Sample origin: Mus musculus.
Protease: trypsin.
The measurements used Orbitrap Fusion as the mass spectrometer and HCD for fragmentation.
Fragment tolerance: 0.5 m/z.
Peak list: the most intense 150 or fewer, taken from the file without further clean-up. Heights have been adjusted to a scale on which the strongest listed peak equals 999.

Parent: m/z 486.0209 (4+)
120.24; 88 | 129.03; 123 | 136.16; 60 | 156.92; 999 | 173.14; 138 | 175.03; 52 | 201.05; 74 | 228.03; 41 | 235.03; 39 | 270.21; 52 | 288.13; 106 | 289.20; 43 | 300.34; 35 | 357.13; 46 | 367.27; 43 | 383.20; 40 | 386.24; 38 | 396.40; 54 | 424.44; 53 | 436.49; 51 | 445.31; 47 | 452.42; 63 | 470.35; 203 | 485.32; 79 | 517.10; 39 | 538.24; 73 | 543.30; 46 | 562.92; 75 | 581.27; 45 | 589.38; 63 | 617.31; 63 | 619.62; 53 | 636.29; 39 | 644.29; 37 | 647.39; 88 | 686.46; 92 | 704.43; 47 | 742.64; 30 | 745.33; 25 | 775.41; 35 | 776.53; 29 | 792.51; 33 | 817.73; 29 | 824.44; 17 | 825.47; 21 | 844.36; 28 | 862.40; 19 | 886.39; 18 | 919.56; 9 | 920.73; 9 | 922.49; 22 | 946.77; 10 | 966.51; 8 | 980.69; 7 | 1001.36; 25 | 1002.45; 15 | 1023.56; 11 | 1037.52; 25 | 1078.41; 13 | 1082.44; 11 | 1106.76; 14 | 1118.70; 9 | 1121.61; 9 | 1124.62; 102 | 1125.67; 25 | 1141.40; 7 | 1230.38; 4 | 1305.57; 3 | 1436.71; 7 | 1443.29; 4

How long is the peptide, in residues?
17 amino acid residues.

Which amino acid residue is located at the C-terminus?
Lysine, i.e. K.

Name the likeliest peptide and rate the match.
RLISFSLSDFQAMGLKK [99%]

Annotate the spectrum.
120.24,imm F
129.03,a1 or y1-H2O
270.21,b2
383.20,b3
445.31,y4
470.35,b4
562.92,y10++
589.38,a5
617.31,b5
619.62,y11++
647.39,y6
686.46,b6-H2O
704.43,b6
775.41,y7
922.49,y8
1037.52,y9
1124.62,y10
1125.67,y10 13C

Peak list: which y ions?
y4, y6, y7, y8, y9, y10 and y11.